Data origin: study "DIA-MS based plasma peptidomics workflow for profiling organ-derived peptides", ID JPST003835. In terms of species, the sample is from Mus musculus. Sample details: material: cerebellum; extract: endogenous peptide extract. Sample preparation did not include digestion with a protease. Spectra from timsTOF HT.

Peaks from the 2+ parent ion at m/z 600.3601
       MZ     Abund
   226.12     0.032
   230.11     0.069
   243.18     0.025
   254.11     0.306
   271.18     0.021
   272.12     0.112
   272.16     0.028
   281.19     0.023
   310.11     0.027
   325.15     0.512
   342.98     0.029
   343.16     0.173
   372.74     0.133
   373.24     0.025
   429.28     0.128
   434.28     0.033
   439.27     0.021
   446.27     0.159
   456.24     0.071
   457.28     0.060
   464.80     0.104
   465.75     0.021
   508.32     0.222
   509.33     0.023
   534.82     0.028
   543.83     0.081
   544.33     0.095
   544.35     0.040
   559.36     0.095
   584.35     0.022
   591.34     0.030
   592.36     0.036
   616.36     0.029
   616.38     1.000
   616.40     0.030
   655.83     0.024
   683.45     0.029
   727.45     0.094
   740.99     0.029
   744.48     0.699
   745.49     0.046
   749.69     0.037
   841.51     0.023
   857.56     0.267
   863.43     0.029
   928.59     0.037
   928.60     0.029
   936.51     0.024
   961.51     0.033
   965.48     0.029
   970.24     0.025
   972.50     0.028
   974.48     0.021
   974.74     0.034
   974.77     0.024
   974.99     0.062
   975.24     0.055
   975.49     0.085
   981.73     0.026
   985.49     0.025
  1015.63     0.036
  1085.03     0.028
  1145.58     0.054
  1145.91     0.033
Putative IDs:
#1 (+42.01)-AASAIKGLSALR, probability 99%
Modifications: acetylation on the N-terminus
Molecular formula: C52H94N16O16
Monoisotopic mass: 1198.7034 Da
Share of listed intensity explained: 76%
Bonds covered: 8 of 11
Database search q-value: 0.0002
Observed mass: 1198.706 Da
Peak assignments:
254.11  b3-18
271.18  y2-17
272.12  b3
272.16  int. SAI
325.15  b4-18
343.16  b4
372.74  y7^2
429.28  y8^2
446.27  y4
456.24  b5
464.80  y9^2
508.32  y10^2
534.82  y11-18^2
543.83  y11^2
544.33  y11^2 isotope
559.36  y5
591.34  p-18^2
616.38  y6
727.45  y7-17
744.48  y7
857.56  y8
928.60  y9
1015.63  y10